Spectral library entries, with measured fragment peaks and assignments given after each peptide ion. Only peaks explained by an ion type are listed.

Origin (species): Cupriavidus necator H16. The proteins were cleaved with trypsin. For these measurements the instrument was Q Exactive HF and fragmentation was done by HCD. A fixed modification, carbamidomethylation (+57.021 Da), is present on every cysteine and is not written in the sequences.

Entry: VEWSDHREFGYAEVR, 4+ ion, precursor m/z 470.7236
136.076,93 (imm(Y)) / 159.092,54 (imm(W)) / 175.119,42 (y1) / 201.124,64 (a2) / 229.118,30 (b2) / 274.187,100 (y2) / 403.230,45 (y3) / 474.267,62 (y4) / 551.260,15 (y13^3) / 563.786,14 (y9^2) /
622.278,38 (b10^2) / 632.316,82 (y10^2) / 637.329,14 (y5) / 689.824,25 (y11^2) / 694.352,19 (y6) / 724.339,15 (y12-H2O^2) / 733.345,84 (y12^2)
Certainty: firm, 99%